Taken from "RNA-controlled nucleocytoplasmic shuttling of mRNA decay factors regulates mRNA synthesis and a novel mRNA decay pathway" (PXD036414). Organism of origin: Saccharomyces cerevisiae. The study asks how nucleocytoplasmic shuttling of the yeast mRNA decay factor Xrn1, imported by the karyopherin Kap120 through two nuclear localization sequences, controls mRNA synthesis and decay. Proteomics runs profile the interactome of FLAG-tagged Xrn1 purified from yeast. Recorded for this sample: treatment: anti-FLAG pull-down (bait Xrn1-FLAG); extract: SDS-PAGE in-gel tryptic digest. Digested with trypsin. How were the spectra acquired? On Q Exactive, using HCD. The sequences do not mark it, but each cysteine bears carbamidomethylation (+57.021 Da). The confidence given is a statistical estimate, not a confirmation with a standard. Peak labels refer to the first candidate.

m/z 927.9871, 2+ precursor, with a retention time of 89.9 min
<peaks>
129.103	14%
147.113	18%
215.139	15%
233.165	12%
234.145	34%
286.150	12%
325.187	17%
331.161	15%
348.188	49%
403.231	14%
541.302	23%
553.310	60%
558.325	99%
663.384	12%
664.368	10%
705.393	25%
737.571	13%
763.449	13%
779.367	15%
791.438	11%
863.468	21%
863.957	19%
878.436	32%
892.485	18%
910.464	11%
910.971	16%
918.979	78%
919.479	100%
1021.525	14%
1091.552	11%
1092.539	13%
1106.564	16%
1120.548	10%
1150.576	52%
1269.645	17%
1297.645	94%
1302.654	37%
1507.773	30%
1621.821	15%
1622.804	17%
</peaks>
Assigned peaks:
147.11  y1+
234.15  y2+
348.19  y3+
558.33  y5+
705.39  y6+
1302.65  y11+
863.47  y15++
286.15  b2+
553.31  b5+
763.45  b7+
892.49  b8+
1021.53  b9+
1150.58  b10+
1297.65  b11+
1507.77  b13+
1621.82  b14+
129.10  y1-H2O+
331.16  y3-NH3+
541.30  y5-NH3+
1269.65  a11+
918.98  parent-H2O++
919.48  parent-NH3++
325.19  internal PLN
Hits:
* ERGPIPIEEEFPLNSK: 0.99
PTMs: none
Elemental formula: C83H131N21O27
Precursor error: +3.9 ppm
Explained intensity: 78%
Bond coverage: 11 of 15
Protein: 5'-3' exoribonuclease 1 (XRN1, P22147)
Location: 913-928
Species: Saccharomyces cerevisiae
Residues the ladder does not order: G3-I5, P6-I7, P12-L13